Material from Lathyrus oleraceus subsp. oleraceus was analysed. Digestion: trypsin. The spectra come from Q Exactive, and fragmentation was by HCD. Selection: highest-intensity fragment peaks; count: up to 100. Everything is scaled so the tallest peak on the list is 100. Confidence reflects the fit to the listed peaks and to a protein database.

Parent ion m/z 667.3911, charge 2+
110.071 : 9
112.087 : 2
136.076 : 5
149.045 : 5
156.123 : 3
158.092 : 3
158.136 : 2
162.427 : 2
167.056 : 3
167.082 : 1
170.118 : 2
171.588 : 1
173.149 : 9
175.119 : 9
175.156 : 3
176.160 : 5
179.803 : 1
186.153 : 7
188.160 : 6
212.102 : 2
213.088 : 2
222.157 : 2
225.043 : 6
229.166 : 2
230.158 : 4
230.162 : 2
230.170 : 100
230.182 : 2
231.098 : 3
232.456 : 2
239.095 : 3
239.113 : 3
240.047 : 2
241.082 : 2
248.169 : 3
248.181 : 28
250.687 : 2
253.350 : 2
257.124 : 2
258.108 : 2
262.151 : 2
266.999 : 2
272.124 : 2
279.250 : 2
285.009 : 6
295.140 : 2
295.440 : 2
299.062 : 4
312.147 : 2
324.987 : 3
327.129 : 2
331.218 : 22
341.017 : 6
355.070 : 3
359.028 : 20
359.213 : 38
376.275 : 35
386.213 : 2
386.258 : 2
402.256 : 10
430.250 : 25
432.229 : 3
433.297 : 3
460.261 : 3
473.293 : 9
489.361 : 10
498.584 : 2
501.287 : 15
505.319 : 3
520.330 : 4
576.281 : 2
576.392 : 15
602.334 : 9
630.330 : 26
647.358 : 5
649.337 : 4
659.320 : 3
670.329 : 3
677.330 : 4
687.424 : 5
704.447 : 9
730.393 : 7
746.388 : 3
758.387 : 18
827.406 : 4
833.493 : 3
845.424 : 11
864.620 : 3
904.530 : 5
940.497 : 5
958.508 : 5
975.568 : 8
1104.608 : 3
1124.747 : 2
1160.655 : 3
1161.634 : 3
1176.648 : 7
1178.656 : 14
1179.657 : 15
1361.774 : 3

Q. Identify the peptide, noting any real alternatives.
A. (tmt)-EAAEQSLK(tmt)
ID confidence: near certain

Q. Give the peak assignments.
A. 230.170 [whole tag], 272.124 [internal-AAE], 331.218 [a1+], 359.213 [b1+], 376.275 [y1+], 402.256 [a2+], 430.250 [b2+], 473.293 [a3+], 489.361 [y2+], 501.287 [b3+], 576.392 [y3+], 602.334 [a4+], 630.330 [b4+], 687.424 [y4-NH3+], 704.447 [y4+], 730.393 [a5+], 758.387 [b5+], 827.406 [b6-H2O+], 833.493 [y5+], 845.424 [b6+], 904.530 [y6+], 940.497 [b7-H2O+], 958.508 [b7+], 975.568 [y7+]

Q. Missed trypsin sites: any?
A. No, none.

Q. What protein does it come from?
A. Growth-regulating factor 12 (KIW84_023781, A0A9D4YDV1, Pisum sativum), residues 146 to 153 (other genes whose proteins hold it: 1).